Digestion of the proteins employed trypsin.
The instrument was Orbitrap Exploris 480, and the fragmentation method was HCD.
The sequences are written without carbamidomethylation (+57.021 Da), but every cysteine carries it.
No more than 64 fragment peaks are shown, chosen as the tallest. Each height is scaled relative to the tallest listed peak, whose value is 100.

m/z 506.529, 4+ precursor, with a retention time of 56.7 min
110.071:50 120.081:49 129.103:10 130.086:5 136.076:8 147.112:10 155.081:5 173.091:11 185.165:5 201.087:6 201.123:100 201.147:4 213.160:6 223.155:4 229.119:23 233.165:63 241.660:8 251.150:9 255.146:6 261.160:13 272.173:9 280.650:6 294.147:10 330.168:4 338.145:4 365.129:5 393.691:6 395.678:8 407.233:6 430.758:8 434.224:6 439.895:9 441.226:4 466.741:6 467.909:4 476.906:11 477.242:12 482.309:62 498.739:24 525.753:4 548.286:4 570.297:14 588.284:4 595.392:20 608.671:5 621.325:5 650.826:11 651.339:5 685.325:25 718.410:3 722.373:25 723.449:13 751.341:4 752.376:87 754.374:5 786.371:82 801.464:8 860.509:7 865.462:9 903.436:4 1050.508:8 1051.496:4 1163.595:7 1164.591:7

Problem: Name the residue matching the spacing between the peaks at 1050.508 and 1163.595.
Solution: The separation is 113.087, consistent with leucine or isoleucine (L/I) at residue mass 113.084.

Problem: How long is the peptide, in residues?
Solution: Number of residues: 17.

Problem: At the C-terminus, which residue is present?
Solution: It is arginine (R).

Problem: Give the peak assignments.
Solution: Imm-H (110.071); Imm-F (120.081); a2 (173.091); b2 (201.087); y4^2+ (241.660); y2-NH3 (255.146); y2 (272.173); b3 (338.145); b7^2+ (395.678); y7^2+ (430.758); b11^3+ (434.224); b12^3+ (476.906); b12^3+ isotope (477.242); y4 (482.309); b9^2+ (525.753); b5 (588.284); y5 (595.392); b11^2+ (650.826); y12^2+ (718.410); y6 (723.449); y7 (860.509); b8 (903.436); b9 (1050.508); b10 (1163.595); b10 isotope (1164.591)

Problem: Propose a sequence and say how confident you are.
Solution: AEHLHSDIFIHQLPLPR
Confidence: 99%

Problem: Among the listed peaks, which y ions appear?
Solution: y2, y4, y5, y6, y7 and y12.

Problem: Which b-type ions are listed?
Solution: b2, b3, b5, b7, b8, b9, b10, b11 and b12.